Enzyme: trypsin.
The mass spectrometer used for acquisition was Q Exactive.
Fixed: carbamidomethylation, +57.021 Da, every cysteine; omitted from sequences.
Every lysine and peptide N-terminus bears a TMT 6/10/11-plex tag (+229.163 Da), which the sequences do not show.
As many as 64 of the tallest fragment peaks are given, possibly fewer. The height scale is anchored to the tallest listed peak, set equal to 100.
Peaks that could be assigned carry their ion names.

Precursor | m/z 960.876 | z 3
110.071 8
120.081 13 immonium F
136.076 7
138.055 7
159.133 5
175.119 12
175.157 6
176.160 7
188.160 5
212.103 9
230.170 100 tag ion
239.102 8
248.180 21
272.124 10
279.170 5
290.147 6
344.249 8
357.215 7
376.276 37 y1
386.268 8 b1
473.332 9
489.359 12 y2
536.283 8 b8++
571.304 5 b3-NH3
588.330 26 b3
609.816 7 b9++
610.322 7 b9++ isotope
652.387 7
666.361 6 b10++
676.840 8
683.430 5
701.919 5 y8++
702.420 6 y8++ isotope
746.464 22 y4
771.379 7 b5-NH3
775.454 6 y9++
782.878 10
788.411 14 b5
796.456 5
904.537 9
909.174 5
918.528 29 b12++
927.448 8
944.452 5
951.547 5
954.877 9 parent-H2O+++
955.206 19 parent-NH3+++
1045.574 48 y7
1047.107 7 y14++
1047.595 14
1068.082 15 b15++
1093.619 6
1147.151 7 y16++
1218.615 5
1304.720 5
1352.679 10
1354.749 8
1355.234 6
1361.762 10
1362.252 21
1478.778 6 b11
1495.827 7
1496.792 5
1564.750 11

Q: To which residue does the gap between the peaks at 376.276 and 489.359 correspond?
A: The gap is 113.083, which matches leucine or isoleucine (L/I), residue mass 113.084.

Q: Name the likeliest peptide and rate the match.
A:
* RSDAEPSVFLFKPSDEQLK [very high, 99%]

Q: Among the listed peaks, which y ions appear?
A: y1, y2, y4, y7, y8, y9, y14 and y16.

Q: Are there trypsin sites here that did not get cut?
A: Cleavage was missed after R1, for a total of 1.

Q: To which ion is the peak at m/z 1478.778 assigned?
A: m/z 1478.778 represents b11, namely the first 11 residues (RSDAEPSVFLF), charge 1+.